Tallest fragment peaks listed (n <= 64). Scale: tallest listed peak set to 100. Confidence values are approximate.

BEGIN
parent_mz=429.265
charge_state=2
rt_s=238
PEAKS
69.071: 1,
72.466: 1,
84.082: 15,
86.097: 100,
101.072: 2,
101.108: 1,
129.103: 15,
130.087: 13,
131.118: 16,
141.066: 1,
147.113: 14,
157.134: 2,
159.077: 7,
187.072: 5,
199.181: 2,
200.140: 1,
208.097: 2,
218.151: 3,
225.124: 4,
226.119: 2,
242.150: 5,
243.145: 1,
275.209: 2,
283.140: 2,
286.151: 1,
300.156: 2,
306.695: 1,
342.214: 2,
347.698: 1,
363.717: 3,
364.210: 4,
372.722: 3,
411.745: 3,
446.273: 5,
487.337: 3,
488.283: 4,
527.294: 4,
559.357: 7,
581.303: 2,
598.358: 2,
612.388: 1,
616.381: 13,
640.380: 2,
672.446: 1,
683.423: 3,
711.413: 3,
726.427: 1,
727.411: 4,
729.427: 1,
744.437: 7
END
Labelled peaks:
imm(K-NH3): 84.082
imm(L/I): 86.097
imm(Q): 101.072
imm(K): 101.108
y1-H2O: 129.103
y1-NH3: 130.087
y1: 147.113
y2-H2O: 200.140
y2: 218.151
b2-NH3: 225.124
b2: 242.150
internal ER: 286.151
b6-NH3^2: 347.698
y6-H2O^2: 363.717
y6-NH3^2: 364.210
y6^2: 372.722
y4: 487.337
b4: 527.294
a5: 612.388
y5: 616.381
b5: 640.380
a6: 683.423
b6: 711.413
y6-H2O: 726.427
y6-NH3: 727.411
y6: 744.437
Best match: LQERLAK
Probability correct: 99%
Share of listed intensity explained: 76%
Source protein: Chaperonin GroEL (groEL, A0A0K2G9S5)
Residues: 364-370
Precursor neutral mass: 856.515 Da
Order not fixed by the main ion series: none

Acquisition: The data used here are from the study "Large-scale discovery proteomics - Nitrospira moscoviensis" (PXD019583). Source organism: Nitrospira moscoviensis. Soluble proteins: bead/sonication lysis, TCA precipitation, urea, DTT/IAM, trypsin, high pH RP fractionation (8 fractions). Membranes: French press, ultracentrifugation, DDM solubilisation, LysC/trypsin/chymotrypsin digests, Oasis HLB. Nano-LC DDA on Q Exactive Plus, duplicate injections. Experimental condition: strain: M-1; genome: NZ_CP011801.1; material: cells; medium: NOB mineral salts medium with nitrite; setting: membrane bioreactor, steady state; extract: membrane protein fraction (DDM solubilised). Protein cleavage by trypsin.